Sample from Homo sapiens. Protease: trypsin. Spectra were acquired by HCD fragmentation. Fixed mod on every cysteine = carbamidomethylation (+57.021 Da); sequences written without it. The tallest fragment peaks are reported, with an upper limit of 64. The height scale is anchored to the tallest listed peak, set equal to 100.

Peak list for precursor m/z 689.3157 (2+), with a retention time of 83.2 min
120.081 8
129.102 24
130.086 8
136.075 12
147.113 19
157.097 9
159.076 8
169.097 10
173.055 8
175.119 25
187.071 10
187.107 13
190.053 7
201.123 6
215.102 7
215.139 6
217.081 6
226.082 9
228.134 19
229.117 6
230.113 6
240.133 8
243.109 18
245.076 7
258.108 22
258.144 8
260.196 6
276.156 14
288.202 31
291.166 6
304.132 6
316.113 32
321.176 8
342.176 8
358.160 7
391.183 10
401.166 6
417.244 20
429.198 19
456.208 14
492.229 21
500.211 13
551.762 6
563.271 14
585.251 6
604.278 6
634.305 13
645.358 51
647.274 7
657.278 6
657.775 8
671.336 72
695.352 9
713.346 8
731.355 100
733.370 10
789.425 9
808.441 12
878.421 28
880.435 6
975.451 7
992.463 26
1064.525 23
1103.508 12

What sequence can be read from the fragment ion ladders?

The precursor m/z of 689.3157 at charge 2+ translates to a neutral mass of 1376.617 Da.

From the C-terminus, the y series, with water plus one proton (19.018) as its origin:
y1 147.113: +128.095 = K
y2 276.156: +129.043 = E
y3 391.183: +115.027 = D
y4 492.229: +101.046 = T
y5 563.271: +71.042 = A
y6 634.305: +71.034 = A
y7 731.355: +97.050 = P
y8 878.421: +147.066 = F
y9 992.463: +114.042 = N
MH+ - last y ion: 385.16 = a gap that this step does not resolve

b ions: N-terminus first, starting mass one proton (1.007):
b2 258.108: +257.101 = possibly A + W, or C(+57.02) + P, or E + Q
b4 500.211: +242.103 = possibly N + Q
b5 647.274: +147.063 = F

b 258.108 plus y 992.463 differs from the neutral mass plus two protons by 128.06 = Q

Reading, N- to C-terminus: [257.101 Da]QNFPAATDEK (unresolved stretches are given as masses).

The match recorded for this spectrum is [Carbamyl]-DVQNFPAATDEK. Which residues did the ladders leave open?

Gap 257.101 -> [Carbamyl]-DV (257.101)
Its calculated mass is 1376.621 Da, and the precursor gives 1376.617.

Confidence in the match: confident, 99%
Peak labels: 120.08 [imm(F)]; 129.10 [y(1)-H2O]; 130.09 [y(1)-NH3]; 147.11 [y(1)]; 230.11 [a(2)]; 240.13 [internal-PAA]; 258.11 [b(2)]; 258.14 [y(2)-H2O]; 276.16 [y(2)]; 342.18 [internal-VQN]; 391.18 [y(3)]; 456.21 [internal-PAATD]; 492.23 [y(4)]; 500.21 [b(4)]; 551.76 [y(10)-H2O^2]; 563.27 [y(5)]; 585.25 [internal-PAATDE]; 634.31 [y(6)]; 647.27 [b(5)]; 713.35 [y(7)-H2O]; 731.36 [y(7)]; 878.42 [y(8)]; 975.45 [y(9)-NH3]; 992.46 [y(9)]; 1103.51 [y(10)-NH3]